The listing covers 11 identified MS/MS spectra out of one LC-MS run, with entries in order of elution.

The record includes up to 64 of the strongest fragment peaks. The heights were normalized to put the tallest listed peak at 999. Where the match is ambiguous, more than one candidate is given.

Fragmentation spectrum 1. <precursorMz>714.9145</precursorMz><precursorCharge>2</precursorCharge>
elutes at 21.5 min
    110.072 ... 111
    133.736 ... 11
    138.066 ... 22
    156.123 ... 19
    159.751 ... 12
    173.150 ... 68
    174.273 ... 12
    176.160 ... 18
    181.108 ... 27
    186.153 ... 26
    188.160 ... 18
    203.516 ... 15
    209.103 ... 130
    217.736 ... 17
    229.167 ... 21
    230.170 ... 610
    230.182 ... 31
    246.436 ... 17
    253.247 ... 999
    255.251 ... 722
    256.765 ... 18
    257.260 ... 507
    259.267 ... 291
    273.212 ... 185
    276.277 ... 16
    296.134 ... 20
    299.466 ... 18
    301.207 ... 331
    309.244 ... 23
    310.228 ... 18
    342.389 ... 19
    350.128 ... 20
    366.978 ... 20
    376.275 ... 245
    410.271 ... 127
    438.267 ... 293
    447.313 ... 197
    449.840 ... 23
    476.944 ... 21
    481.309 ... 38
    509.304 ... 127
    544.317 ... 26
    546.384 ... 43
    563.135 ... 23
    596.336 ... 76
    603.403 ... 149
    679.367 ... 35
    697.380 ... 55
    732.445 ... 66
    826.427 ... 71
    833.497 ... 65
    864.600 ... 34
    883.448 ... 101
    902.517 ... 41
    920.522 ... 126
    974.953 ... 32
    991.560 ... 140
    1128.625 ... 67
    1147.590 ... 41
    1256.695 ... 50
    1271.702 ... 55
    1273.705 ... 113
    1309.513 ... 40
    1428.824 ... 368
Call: [+229.1629]-AHASTEGVAK[+229.1629]
ID confidence: 99%
Chemical formula: C56[13C]8H107N15[15N]2O19 | Monoisotopic mass: 1427.8138 Da | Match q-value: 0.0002
Interpreted peaks:
tag ion: 230.170
p: 1428.824
b1: 301.207
b2: 438.267
y1: 376.275
y2: 447.313
a1: 273.212
y4: 603.403
y8: 991.560
b3: 509.304
a2: 410.271
y7: 920.522
imm. H: 110.072
b7: 883.448
b4: 596.336
b6: 826.427
y9: 1128.625
y5: 732.445
y6: 833.497
b5: 697.380
y3: 546.384
y7-H2O: 902.517
a3: 481.309
b5-H2O: 679.367
internal HAS: 296.134

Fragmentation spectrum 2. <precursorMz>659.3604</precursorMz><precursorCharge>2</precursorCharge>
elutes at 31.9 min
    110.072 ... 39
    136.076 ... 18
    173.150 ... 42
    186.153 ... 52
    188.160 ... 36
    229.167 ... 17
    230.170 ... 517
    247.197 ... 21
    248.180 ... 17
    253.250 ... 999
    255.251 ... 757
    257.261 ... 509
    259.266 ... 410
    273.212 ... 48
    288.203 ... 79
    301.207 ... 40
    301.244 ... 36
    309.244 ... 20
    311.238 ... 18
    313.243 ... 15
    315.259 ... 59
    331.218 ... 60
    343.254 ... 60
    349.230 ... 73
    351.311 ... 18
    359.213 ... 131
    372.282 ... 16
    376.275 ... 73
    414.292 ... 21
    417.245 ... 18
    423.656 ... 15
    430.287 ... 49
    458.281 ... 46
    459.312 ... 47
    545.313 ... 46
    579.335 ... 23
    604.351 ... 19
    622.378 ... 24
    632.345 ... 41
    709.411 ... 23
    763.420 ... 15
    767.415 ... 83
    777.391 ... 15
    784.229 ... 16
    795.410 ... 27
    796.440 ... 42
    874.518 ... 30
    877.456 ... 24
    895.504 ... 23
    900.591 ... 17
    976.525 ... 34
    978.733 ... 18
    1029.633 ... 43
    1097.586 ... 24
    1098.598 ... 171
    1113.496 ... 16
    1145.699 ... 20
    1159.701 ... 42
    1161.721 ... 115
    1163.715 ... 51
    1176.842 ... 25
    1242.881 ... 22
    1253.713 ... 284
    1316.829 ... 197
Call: [+229.1629]-EVSSYM[+15.9949]K[+229.1629]
ID confidence: 90%
Chemical formula: C52[13C]8H98N10[15N]2O18S | Monoisotopic mass: 1316.7052 Da | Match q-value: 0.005 | From protein: Elongation factor 1-alpha (KIW84_076757, A0A9D4VXP6)
Interpreted peaks:
tag ion: 230.170
b1: 359.213
a5: 767.415
y1: 376.275
a1: 331.218
a2: 430.287
y2-CH4SO: 459.312
b2: 458.281
b3: 545.313
y5-CH4SO: 796.440
b4: 632.345
b5: 795.410
y3-CH4SO: 622.378
y4-CH4SO: 709.411
y6-CH4SO: 895.504
a4: 604.351
imm. Y: 136.076
b5-H2O: 777.391

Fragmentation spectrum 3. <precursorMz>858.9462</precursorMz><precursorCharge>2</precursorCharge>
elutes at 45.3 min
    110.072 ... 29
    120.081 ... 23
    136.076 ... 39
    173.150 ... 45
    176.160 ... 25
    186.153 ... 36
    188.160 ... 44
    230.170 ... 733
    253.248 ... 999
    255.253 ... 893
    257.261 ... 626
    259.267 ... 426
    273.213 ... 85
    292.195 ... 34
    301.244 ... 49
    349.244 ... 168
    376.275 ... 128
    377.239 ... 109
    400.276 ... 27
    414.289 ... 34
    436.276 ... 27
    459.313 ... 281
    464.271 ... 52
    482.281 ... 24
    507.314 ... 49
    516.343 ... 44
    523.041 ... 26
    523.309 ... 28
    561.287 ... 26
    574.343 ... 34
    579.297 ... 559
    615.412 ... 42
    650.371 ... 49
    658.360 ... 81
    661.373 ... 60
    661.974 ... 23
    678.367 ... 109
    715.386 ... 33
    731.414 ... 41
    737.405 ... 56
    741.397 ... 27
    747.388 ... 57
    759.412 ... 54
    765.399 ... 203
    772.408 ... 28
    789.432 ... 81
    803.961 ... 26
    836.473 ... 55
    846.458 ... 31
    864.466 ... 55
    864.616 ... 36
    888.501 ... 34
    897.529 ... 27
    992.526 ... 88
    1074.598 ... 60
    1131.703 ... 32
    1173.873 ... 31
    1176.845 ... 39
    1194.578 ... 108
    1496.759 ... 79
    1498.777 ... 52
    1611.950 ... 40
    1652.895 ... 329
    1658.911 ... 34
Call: [+229.1629]-FSDVSVQSDM[+15.9949]K[+229.1629]
ID confidence: 99%
Chemical formula: C68[13C]8H123N15[15N]2O25S | Monoisotopic mass: 1715.8806 Da | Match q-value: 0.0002 | From protein: Heat shock cognate 70 kDa protein 2 (KIW84_075943, A0A9D4VXS2)
Interpreted peaks:
tag ion: 230.170
b3: 579.297
y2-CH4SO: 459.313
b5: 765.399
a1: 349.244
y1: 376.275
b4: 678.367
b1: 377.239
b9: 1194.578
b7: 992.526
y5-CH4SO: 789.432
y8-CH4SO: 1074.598
y4-CH4SO: 661.373
b5-H2O: 747.388
a5: 737.405
a6: 836.473
b6: 864.466
b2: 464.271
a4: 650.371
y3-CH4SO: 574.343
y6-CH4SO: 888.501
b6-H2O: 846.458
y2: 523.309
a2: 436.276
b3-H2O: 561.287
imm. F: 120.081

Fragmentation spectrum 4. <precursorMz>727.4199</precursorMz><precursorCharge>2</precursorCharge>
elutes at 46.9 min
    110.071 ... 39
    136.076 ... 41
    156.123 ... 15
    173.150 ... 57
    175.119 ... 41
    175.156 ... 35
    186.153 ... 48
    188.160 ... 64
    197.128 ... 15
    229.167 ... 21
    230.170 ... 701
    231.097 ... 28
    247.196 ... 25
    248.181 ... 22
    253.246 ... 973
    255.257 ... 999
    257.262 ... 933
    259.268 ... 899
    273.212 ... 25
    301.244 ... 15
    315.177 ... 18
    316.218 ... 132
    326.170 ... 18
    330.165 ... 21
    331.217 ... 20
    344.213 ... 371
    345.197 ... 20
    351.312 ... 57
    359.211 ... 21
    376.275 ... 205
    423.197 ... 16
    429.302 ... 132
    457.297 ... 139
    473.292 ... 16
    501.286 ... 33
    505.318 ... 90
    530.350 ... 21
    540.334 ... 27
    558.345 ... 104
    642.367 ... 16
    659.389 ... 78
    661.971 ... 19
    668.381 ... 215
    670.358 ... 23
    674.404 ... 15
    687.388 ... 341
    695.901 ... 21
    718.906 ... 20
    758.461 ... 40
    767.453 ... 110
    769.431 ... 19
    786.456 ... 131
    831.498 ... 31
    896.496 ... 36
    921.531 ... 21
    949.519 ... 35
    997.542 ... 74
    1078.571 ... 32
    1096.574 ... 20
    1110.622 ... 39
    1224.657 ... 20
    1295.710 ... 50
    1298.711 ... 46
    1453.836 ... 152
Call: [+229.1629]-NLTEVYEK[+229.1629]
ID confidence: 99%
Chemical formula: C60[13C]8H110N12[15N]2O20 | Monoisotopic mass: 1452.8230 Da | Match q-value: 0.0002 | From protein: Uncharacterized protein (KIW84_042216, A0A9D5ASS7)
Interpreted peaks:
tag ion: 230.170
b1: 344.213
b4: 687.388
y3: 668.381
y1: 376.275
p: 1453.836
b2: 457.297
a1: 316.218
a2: 429.302
b5: 786.456
y4: 767.453
b3: 558.345
y2: 505.318
a4: 659.389
y6: 997.542
imm. Y: 136.076
a5: 758.461
y7: 1110.622
y5: 896.496
b6: 949.519
b7: 1078.571
b3-H2O: 540.334
b4-NH3: 670.358
internal TEV: 330.165
a3: 530.350
p-NH3++: 718.906
b5-NH3: 769.431

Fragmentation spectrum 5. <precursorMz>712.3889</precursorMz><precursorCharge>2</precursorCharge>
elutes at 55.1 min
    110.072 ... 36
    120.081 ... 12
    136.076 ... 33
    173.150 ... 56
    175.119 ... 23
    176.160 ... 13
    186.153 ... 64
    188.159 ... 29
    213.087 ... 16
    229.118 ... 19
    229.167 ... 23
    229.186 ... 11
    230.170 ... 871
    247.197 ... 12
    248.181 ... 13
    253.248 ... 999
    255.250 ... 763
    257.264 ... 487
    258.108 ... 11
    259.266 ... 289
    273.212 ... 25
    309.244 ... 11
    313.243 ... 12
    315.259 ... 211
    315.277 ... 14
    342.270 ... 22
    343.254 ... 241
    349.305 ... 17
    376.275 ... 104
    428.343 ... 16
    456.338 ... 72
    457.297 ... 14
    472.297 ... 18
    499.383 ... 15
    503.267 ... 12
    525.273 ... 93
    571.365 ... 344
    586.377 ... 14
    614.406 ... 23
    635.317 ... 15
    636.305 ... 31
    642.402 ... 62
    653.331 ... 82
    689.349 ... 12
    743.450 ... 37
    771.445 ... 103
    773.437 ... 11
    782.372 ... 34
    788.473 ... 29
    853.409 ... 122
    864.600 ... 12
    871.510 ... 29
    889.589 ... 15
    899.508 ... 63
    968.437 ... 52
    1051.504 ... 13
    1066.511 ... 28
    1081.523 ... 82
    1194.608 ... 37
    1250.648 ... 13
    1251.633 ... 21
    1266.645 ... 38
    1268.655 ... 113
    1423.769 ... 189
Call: [+229.1629]-ILDAEQC[+45.9877]K[+229.1629]
ID confidence: 90%
Interpreted peaks:
tag ion: 230.170
b3: 571.365
b1: 343.254
a1: 315.259
p: 1423.769
y5: 853.409
y1: 376.275
b5: 771.445
y2: 525.273
y3: 653.331
y7: 1081.523
b2: 456.338
b6: 899.508
b4: 642.402
y6: 968.437
a5: 743.450
y4: 782.372
y3-NH3: 636.305
a6: 871.510
a4: 614.406
a2: 428.343
y3-H2O: 635.317

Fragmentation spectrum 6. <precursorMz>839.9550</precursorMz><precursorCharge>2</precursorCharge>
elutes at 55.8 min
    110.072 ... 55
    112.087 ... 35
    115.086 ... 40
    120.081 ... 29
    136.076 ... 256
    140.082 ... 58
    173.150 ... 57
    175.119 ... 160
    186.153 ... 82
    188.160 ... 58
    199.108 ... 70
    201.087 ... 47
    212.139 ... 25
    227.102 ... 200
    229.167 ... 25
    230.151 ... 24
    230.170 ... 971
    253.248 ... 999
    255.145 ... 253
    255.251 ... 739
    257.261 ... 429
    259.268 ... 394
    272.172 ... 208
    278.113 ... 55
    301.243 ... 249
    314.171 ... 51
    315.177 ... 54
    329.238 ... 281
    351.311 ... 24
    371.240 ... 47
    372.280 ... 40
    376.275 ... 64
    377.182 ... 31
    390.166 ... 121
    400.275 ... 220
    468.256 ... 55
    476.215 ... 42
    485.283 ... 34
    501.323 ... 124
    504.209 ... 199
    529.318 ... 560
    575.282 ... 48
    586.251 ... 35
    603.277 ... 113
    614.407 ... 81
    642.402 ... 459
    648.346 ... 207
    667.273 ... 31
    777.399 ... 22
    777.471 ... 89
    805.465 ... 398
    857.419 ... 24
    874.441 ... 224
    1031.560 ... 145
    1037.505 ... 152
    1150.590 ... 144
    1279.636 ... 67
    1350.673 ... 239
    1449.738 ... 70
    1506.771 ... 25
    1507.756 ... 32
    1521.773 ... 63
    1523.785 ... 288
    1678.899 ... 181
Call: [+229.1629]-VAELYPEYNVPR
ID confidence: 99%
Chemical formula: C75[13C]4H120N17[15N]O22 | Monoisotopic mass: 1677.8929 Da | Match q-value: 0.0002 | From protein: NAD-dependent epimerase/dehydratase domain-containing protein (KIW84_063590, A0A9D4W9Y0)
Interpreted peaks:
tag ion: 230.170
b3: 529.318
b4: 642.402
b5: 805.465
b1: 329.238
imm. Y: 136.076
y2-NH3: 255.145
a1: 301.243
y11: 1350.673
y7: 874.441
b2: 400.275
y2: 272.172
y5: 648.346
internal PE: 227.102
internal PEYN: 504.209
p: 1678.899
y1: 175.119
y8: 1037.505
b7: 1031.560
y9: 1150.590
a3: 501.323
internal YPE: 390.166
internal PEYNV: 603.277
a5: 777.471
a4: 614.407
internal PE-CO: 199.108
y10: 1279.636
internal YN: 278.113
y4-NH3: 468.256
internal AEL: 314.171
internal AE: 201.087
y3: 371.240
a2: 372.280
imm. R-NH3: 112.087
y4: 485.283
internal YNV: 377.182
y7-NH3: 857.419

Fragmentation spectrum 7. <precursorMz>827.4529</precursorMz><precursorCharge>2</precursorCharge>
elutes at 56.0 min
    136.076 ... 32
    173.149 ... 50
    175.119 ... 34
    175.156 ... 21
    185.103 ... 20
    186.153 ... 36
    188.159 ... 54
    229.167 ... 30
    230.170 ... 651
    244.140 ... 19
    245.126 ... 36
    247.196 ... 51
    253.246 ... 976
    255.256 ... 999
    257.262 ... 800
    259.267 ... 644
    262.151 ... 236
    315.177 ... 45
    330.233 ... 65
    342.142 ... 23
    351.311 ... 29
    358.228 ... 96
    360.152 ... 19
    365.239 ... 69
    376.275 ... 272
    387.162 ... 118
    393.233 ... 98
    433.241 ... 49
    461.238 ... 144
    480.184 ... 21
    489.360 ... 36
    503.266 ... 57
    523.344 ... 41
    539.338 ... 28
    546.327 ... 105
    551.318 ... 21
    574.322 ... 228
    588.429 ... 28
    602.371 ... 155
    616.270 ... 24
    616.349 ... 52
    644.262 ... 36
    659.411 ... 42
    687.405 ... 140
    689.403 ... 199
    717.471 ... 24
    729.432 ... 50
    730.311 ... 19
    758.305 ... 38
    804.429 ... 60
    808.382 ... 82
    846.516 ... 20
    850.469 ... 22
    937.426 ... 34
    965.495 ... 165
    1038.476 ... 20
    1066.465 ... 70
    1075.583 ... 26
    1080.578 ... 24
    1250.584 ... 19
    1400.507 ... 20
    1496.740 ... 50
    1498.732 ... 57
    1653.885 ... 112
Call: [+229.1629]-YWNDEEVLK[+229.1629]
ID confidence: 90%
Chemical formula: C71[13C]8H118N14[15N]2O22 | Monoisotopic mass: 1652.8816 Da | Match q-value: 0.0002 | From protein: STI1/HOP DP domain-containing protein (KIW84_056463, A0A9D4X3A9)
Interpreted peaks:
tag ion: 230.170
y1: 376.275
p: 1653.885
b1: 393.233
b4: 808.382
b6: 1066.465
a1: 365.239
y2: 489.360
b5: 937.426
imm. Y: 136.076
y3: 588.429
y7: 1075.583
y4: 717.471
a2: 551.318
a6: 1038.476
y5: 846.516

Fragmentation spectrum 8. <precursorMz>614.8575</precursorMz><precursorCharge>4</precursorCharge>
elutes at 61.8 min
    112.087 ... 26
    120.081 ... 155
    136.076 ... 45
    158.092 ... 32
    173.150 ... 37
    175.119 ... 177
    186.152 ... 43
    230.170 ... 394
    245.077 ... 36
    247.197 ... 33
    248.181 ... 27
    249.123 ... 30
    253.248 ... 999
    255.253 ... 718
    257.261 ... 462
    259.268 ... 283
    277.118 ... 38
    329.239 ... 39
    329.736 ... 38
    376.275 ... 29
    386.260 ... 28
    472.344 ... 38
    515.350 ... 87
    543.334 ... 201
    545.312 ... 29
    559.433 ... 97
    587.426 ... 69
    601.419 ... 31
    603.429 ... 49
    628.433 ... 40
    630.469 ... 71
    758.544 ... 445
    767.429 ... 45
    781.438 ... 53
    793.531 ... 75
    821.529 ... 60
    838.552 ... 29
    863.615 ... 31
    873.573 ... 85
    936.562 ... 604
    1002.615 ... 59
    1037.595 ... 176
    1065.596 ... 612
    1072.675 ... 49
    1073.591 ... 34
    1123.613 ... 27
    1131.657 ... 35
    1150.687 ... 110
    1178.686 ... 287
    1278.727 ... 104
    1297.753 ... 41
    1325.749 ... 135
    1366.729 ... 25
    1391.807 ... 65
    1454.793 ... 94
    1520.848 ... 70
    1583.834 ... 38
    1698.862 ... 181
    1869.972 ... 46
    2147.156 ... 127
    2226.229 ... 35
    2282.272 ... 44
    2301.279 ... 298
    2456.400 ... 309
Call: [+229.1629]-K[+229.1629]AYDELFEEDLLK[+229.1629]R
ID confidence: 99%
Chemical formula: C104[13C]12H185N22[15N]3O32 | Monoisotopic mass: 2455.3931 Da | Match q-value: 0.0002 | From protein: Annexin (KIW84_056064, A0A9D4WX61)
Interpreted peaks:
b5: 1065.596
b4: 936.562
y4: 758.544
tag ion: 230.170
p: 2456.400
b6: 1178.686
b10: 1698.862
y1: 175.119
imm. F: 120.081
b7: 1325.749
a6: 1150.687
y8: 1278.727
a1: 559.433
b8: 1454.793
y2-NH3: 515.350
y5: 873.573
a3: 793.531
a2: 630.469
y10: 1520.848
b1: 587.426
y9: 1391.807
b3: 821.529
y6: 1002.615
y13: 1869.972
imm. Y: 136.076
b13: 2282.272
a7: 1297.753
y3-NH3: 628.433
b9: 1583.834
internal FE: 277.118
b2++: 329.736
internal DE: 245.077
y7: 1131.657
y1-NH3: 158.092
internal FE-CO: 249.123
imm. R-NH3: 112.087

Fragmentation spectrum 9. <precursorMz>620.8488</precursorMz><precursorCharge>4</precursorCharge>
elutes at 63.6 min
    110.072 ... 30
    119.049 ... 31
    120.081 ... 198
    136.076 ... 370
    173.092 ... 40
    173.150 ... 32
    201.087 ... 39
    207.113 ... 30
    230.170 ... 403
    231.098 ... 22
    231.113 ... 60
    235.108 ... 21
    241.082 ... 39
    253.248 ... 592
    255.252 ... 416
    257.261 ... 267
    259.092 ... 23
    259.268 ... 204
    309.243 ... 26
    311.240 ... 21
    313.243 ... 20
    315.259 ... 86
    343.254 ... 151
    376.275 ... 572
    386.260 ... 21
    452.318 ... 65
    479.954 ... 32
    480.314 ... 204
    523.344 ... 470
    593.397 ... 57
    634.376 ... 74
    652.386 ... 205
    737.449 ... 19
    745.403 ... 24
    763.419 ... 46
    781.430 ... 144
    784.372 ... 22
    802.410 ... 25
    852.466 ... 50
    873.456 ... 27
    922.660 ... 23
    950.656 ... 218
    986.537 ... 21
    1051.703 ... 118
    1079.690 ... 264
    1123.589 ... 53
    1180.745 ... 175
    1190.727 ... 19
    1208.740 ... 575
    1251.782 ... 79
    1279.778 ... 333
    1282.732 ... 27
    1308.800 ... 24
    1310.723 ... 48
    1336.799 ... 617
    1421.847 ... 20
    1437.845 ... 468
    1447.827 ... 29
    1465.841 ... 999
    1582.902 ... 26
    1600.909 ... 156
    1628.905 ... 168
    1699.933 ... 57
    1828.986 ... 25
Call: [+229.1629]-LHLK[+229.1629]EEAGEYAEEFK[+229.1629]
ID confidence: 99%
Chemical formula: C105[13C]12H181N22[15N]3O33 | Monoisotopic mass: 2479.3567 Da | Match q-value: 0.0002 | From protein: Endoplasmin homolog (KIW84_060072, A0A9D4VYL1)
Interpreted peaks:
b9: 1465.841
b8: 1336.799
b6: 1208.740
y1: 376.275
y2: 523.344
a9: 1437.845
tag ion: 230.170
imm. Y: 136.076
b7: 1279.778
b5: 1079.690
b4: 950.656
y3: 652.386
b2: 480.314
imm. F: 120.081
a6: 1180.745
b10: 1628.905
a10: 1600.909
b1: 343.254
y4: 781.430
a5: 1051.703
a1: 315.259
a7: 1251.782
y3-H2O: 634.376
a2: 452.318
b11: 1699.933
b3: 593.397
y5: 852.466
y4-H2O: 763.419
internal EA-CO: 173.092
internal EA: 201.087
internal EE-H2O: 241.082
internal YA-CO: 207.113
imm. H: 110.072
b9-H2O: 1447.827
b12: 1828.986
a8: 1308.800
a4: 922.660
internal EE: 259.092
internal EE-CO: 231.098
internal YA: 235.108
internal HLK[+229.1629]E: 737.449
b6-H2O: 1190.727

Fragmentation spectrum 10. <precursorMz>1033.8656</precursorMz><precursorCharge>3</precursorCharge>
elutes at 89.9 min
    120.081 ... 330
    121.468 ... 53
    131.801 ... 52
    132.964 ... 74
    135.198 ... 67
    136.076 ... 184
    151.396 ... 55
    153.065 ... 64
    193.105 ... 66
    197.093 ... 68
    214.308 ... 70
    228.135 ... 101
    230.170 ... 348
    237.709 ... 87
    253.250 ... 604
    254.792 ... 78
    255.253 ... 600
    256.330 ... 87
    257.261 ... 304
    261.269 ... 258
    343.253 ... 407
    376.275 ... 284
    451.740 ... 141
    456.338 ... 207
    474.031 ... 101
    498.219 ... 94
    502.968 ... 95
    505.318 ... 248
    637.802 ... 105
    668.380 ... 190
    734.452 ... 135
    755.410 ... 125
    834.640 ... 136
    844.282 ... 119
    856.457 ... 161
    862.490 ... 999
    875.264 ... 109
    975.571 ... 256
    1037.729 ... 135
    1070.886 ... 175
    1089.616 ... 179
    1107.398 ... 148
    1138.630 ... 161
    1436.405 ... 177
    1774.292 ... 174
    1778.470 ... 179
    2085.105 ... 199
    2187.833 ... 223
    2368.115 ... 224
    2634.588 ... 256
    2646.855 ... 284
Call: [+229.1629]-ILYNELNLEGVFTEYESTSYEK[+229.1629]
ID confidence: 90%
Chemical formula: C136[13C]8H217N27[15N]2O46 | Monoisotopic mass: 3098.5742 Da | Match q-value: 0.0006 | From protein: Glycerol channel (KIW84_014731, A0A9D5BNV2)
Interpreted peaks:
b5: 862.490
b1: 343.253
tag ion: 230.170
imm. F: 120.081
y1: 376.275
b6: 975.571
y2: 505.318
b2: 456.338
y3: 668.380
imm. Y: 136.076
b7: 1089.616
y5: 856.457
y4: 755.410

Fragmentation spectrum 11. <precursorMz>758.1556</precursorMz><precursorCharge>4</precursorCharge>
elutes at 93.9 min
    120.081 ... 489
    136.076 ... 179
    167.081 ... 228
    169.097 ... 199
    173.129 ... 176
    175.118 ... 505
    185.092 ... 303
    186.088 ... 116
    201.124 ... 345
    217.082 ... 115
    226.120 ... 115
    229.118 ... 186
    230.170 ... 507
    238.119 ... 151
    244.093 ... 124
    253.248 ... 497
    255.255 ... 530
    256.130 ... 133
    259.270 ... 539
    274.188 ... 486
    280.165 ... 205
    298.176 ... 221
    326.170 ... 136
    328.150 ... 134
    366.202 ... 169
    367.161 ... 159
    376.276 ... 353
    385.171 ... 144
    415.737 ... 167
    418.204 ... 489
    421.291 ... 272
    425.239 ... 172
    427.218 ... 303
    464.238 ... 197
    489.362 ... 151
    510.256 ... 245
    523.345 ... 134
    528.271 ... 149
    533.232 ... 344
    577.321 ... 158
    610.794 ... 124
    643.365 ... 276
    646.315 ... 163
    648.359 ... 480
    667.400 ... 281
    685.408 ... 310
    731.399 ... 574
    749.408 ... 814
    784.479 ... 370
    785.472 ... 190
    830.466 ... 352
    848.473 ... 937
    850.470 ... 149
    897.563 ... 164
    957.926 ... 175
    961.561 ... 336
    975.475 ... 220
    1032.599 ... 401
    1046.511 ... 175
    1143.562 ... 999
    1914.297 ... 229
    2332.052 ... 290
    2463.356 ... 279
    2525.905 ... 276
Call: [+229.1629]-M[+15.9949]SLATVIAPSLETVVEPASELLDNER
ID confidence: 99%
Chemical formula: C128[13C]4H222N31[15N]O46S | Monoisotopic mass: 3028.5841 Da | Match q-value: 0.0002 | From protein: Fe2OG dioxygenase domain-containing protein (KIW84_072556, A0A9D4VLA9)
Interpreted peaks:
y10: 1143.562
b6: 848.473
b5: 749.408
b5-H2O: 731.399
tag ion: 230.170
y1: 175.118
y3: 418.204
b4: 648.359
b8: 1032.599
b6-CH4SO: 784.479
b6-H2O: 830.466
y4: 533.232
b7: 961.561
b5-CH4SO: 685.408
internal PSLE: 427.218
internal PSL: 298.176
y8: 975.475
internal PSL-H2O: 280.165
b2: 464.238
y9: 1046.511
internal VVEP: 425.239
b7-CH4SO: 897.563
y5: 646.315
b3: 577.321
internal APS-H2O: 238.119
internal EPAS: 385.171
internal VEP: 326.170
internal APS: 256.130

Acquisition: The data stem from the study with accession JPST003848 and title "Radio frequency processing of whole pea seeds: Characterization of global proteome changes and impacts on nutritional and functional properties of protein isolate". The sample was taken from Lathyrus oleraceus subsp. oleraceus. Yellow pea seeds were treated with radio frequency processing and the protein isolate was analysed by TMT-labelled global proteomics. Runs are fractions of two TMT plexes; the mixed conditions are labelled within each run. Conditions of this sample: material: seed protein isolate. For digestion, trypsin was used. Instrument | Q Exactive.